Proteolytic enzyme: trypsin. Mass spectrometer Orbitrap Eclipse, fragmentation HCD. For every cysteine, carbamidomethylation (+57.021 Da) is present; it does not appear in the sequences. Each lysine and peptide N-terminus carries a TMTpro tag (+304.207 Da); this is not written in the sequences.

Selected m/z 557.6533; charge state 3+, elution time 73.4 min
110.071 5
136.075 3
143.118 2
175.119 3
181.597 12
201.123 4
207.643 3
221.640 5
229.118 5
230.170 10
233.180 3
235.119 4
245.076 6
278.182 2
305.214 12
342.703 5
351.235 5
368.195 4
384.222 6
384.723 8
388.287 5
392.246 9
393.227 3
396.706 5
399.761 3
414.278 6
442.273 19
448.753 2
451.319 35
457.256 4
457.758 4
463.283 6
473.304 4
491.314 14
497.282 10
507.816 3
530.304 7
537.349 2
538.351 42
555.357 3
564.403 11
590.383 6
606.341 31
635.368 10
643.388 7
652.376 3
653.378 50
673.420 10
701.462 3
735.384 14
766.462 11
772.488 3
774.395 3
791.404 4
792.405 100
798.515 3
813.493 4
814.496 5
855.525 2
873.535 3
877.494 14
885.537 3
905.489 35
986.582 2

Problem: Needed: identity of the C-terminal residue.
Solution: K = lysine.

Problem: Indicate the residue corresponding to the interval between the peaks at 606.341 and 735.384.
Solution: The step is 129.043; glutamate (E) has residue mass 129.043 and matches it.

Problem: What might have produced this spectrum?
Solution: SVDEGLLDSK 99%

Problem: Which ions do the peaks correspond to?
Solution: 451.319 -> y_1; 538.351 -> y_2; 653.378 -> y_3; 766.462 -> y_4; 392.246 -> b_1; 491.314 -> b_2; 606.341 -> b_3; 735.384 -> b_4; 792.405 -> b_5; 905.489 -> b_6; 635.368 -> y_3-18; 473.304 -> b_2-18; 774.395 -> b_5-18; 877.494 -> a_6; 201.123 -> internal LD-28; 229.118 -> internal LD; 245.076 -> internal DE; 305.214 -> whole tag